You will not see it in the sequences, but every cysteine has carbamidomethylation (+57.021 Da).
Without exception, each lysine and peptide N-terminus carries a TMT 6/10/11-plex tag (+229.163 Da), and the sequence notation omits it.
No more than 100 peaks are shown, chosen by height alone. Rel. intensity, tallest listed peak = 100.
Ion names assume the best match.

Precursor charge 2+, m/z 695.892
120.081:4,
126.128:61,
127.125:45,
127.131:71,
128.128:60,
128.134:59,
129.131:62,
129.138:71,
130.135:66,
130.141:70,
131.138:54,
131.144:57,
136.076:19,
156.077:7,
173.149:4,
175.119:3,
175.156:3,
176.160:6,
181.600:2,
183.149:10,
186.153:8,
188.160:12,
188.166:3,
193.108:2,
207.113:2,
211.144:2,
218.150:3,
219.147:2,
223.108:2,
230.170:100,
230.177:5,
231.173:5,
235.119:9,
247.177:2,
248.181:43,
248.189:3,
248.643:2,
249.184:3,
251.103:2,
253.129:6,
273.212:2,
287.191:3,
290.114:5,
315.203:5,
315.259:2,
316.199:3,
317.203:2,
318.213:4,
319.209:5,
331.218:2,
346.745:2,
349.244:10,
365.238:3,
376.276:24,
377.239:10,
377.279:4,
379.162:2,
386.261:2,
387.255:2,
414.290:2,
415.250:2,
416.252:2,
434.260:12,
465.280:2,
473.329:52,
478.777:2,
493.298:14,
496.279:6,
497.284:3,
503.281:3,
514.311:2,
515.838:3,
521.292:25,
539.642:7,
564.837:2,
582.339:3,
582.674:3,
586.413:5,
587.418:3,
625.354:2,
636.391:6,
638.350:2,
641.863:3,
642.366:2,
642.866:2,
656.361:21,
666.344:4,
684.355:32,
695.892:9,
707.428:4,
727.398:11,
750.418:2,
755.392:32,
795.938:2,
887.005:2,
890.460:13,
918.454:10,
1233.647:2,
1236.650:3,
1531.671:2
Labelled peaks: 376.276 y1 +K, 473.329 y2 +P, 636.391 y3 +Y, 707.428 y4 +A, 377.239 b1 +F, 434.260 b2 +G, 521.292 b3 +S, 684.355 b4 +Y, 755.392 b5 +A, 918.454 b6 +Y, 503.281 b3-H2O, 666.344 b4-H2O, 349.244 a1, 493.298 a3, 656.361 a4, 727.398 a5, 890.460 a6, 695.892 precursor^2, 379.162 internal-GSYA, 120.081 imm(F), 136.076 imm(Y), 230.170 tag ion, 126.128 tag reporter, 127.125 tag reporter, 127.131 tag reporter, 128.128 tag reporter, 128.134 tag reporter, 129.131 tag reporter, 129.138 tag reporter, 130.135 tag reporter, 130.141 tag reporter, 131.138 tag reporter, 131.144 tag reporter, 231.173 tag ion isotope, 377.279 y1 isotope
Possible sequences:
1) FGSYAYPK | 0.99
Calculated monoisotopic mass: 1389.7698 Da; Matched intensity: 81%; Cleavages seen: 7 of 7; Measured neutral mass: 1389.769 Da; Order not fixed by the main ion series: none

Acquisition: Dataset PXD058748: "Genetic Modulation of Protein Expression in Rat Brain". Sample source (organism): Rattus norvegicus. Experimental condition: material: whole brain. The proteins had been digested by trypsin. Run on Orbitrap Fusion, fragmented with HCD.